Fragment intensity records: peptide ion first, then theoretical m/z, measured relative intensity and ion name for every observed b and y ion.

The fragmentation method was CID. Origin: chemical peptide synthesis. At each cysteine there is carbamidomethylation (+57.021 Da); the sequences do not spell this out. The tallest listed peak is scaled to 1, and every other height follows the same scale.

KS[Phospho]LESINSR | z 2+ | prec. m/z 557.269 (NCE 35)
- 175.119[0.04] = y_1
- 245.143[0.03] = y_4(2+)
- 262.151[0.13] = y_2
- 296.101[0.16] = b_2
- 376.194[0.39] = y_3
- 409.185[0.02] = b_3
- 489.278[0.19] = y_4
- 493.221[0.04] = y_8(2+)
- 538.227[0.14] = b_4
- 576.310[0.83] = y_5
- 625.259[0.04] = b_5
- 705.353[0.38] = y_6
- 738.343[0.10] = b_6
- 818.437[1.00] = y_7
- 852.386[0.04] = b_7
- 939.418[0.02] = b_8
- 985.435[0.51] = y_8

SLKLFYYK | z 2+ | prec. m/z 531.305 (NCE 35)
- 201.123[0.07] = b_2
- 310.176[0.12] = y_2
- 329.218[0.05] = b_3
- 431.247[1.00] = y_6(2+)
- 442.302[0.24] = b_4
- 473.239[0.16] = y_3
- 487.789[0.12] = y_7(2+)
- 589.371[0.09] = b_5
- 620.308[0.54] = y_4
- 733.392[0.96] = y_5
- 752.434[0.14] = b_6
- 861.487[0.70] = y_6
- 915.497[0.21] = b_7

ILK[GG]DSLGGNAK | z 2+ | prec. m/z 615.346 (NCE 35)
- 218.150[0.01] = y_2
- 227.175[0.05] = b_2
- 332.193[0.02] = y_3
- 389.214[0.06] = y_4
- 446.236[0.23] = y_5
- 469.313[0.38] = b_3
- 502.262[1.00] = y_9(2+)
- 506.775[0.03] = b_9(2+)
- 542.293[0.02] = b_10(2+)
- 558.804[0.67] = y_10(2+)
- 559.320[0.14] = y_6
- 584.340[0.14] = b_4
- 646.352[0.22] = y_7
- 671.372[0.04] = b_5
- 761.379[0.61] = y_8
- 784.456[0.10] = b_6
- 841.478[0.03] = b_7
- 898.499[0.02] = b_8
- 1003.517[0.33] = y_9
- 1012.542[0.02] = b_9
- 1083.579[0.04] = b_10
- 1116.601[0.02] = y_10

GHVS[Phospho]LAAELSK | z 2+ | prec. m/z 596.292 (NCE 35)
- 195.088[0.08] = b_2
- 234.145[0.03] = y_2
- 294.156[0.08] = b_3
- 347.229[0.04] = y_3
- 449.718[0.01] = y_8(2+)
- 461.154[0.01] = b_4
- 476.271[0.11] = y_4
- 479.723[0.01] = b_9(2+)
- 499.252[0.02] = y_9(2+)
- 523.239[0.02] = b_10(2+)
- 547.309[1.00] = y_5
- 567.781[0.40] = y_10(2+)
- 574.238[0.11] = b_5
- 618.346[0.11] = y_6
- 645.276[0.03] = b_6
- 716.313[0.02] = b_7
- 731.430[0.06] = y_7
- 845.355[0.03] = b_8
- 898.428[0.07] = y_8
- 958.439[0.02] = b_9
- 997.497[0.06] = y_9
- 1045.471[0.01] = b_10

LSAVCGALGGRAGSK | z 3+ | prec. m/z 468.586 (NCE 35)
- 201.123[0.15] = b_2
- 272.160[0.03] = b_3
- 316.677[0.03] = y_7(2+)
- 371.229[0.05] = b_4
- 373.219[0.02] = y_8(2+)
- 408.738[0.01] = y_9(2+)
- 437.249[0.10] = y_10(2+)
- 517.264[0.39] = y_11(2+)
- 518.305[0.19] = y_5
- 531.260[0.03] = b_5
- 566.798[0.22] = y_12(2+)
- 575.326[0.01] = y_6
- 602.317[1.00] = y_13(2+)
- 629.322[0.01] = b_14(2+)
- 632.347[0.03] = y_7
- 645.833[0.60] = y_14(2+)
- 659.318[0.02] = b_7

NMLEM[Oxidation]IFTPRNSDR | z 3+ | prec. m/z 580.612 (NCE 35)
- 246.091[0.06] = b_2
- 359.175[0.08] = b_3
- 372.691[0.05] = y_6(2+)
- 423.215[0.30] = y_7(2+)
- 488.217[0.05] = b_4
- 491.221[0.04] = y_4
- 496.749[0.07] = y_8(2+)
- 553.291[0.07] = y_9(2+)
- 626.809[0.12] = y_10(2+)
- 682.328[0.03] = b_11(2+)
- 691.330[0.43] = y_11(2+)
- 744.375[0.02] = y_6
- 748.337[1.00] = b_6
- 783.358[0.02] = b_13(2+)
- 813.392[0.02] = y_13(2+)
- 895.405[0.05] = b_7